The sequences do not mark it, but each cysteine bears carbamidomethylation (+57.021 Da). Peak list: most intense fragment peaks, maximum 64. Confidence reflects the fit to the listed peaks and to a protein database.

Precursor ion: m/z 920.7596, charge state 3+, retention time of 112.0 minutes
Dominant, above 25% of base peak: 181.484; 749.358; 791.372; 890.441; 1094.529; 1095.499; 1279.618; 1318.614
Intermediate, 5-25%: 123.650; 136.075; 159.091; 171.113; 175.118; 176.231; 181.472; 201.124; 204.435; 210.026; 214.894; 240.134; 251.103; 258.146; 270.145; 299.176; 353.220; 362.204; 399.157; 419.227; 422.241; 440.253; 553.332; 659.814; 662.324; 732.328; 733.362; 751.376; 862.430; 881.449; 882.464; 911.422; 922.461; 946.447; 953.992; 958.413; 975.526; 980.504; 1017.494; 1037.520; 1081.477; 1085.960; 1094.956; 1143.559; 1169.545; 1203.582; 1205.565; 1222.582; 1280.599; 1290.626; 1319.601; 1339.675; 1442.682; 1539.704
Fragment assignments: 175.12 y(1), 791.37 y(6), 890.44 y(7), 1037.52 y(8), 1094.53 y(9), 1222.58 y(10), 1279.62 y(11), 1442.68 y(12), 946.45 b(8), 1017.49 b(9), 1203.58 b(10), 1318.61 b(11), 659.81 b(11)++, 1205.57 y(10)-NH3, 1539.70 y(13)-H2O, 732.33 b(12)-H2O++, 136.08 imm Y, 159.09 imm W
Peptide: YTLDRAPEAWDYGQGFVNEEMIR (prob. 98%)
PTMs: none; Elemental formula: C123H178N32O39S; Calculated mass: 2759.2650 Da; Precursor error: -2.9 ppm; Share of listed intensity explained: 34%; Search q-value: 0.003; Observed mass: 2759.257 Da

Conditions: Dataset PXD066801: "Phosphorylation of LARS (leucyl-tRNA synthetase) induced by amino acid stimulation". The sample was taken from Homo sapiens. The study asks which post-translational modifications leucyl-tRNA synthetase (LARS) acquires when cells are stimulated with amino acids, linked to its lysosomal, mTORC1-activating role. FLAG-tagged LARS expressed in HEK293T cells was affinity-purified after 24 h amino acid starvation or after 1 h amino acid restimulation, and the LARS gel band was analysed for phosphorylation. Experimental condition: strain: HEK293T; material: cells; genotype: overexpression of FLAG-tagged LARS; extract: anti-FLAG affinity purification, in-gel digest of LARS band. enzyme=trypsin. Mass spectrometer used: Orbitrap Eclipse.